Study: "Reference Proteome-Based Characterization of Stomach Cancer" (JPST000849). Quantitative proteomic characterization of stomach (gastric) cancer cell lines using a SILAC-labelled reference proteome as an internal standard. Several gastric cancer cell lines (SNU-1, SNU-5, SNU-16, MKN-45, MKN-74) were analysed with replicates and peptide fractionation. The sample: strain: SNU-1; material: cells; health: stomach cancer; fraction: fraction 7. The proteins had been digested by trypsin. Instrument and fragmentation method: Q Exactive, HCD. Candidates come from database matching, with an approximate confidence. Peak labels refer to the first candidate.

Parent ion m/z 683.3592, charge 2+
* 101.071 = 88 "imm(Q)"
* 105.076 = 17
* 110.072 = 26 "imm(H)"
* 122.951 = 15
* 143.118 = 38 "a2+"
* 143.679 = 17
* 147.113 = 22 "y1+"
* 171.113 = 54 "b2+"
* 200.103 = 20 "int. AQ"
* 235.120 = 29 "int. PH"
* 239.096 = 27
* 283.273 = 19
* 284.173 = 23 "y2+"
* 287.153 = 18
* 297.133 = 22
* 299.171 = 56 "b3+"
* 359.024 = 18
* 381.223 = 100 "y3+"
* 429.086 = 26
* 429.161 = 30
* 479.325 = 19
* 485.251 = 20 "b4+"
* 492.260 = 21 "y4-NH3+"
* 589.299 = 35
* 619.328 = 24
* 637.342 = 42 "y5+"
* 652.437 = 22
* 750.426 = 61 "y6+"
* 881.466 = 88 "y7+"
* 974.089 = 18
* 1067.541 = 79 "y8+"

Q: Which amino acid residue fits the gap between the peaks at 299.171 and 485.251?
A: The observed gap, 186.080, agrees with the residue mass of tryptophan (W), 186.079.

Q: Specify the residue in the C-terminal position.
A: Lysine, symbol K.

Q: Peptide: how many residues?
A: 11 residues.

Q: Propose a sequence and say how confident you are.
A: VAQWMIQQPHK (0.99)

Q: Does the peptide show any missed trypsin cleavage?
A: No site was missed.

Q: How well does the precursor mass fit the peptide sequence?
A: That is an error of +1.1 ppm, since the calculated m/z is 683.3584.

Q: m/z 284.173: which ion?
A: At m/z 284.173 the ion is y2+, which denotes the last 2 residues (HK), charge 1+.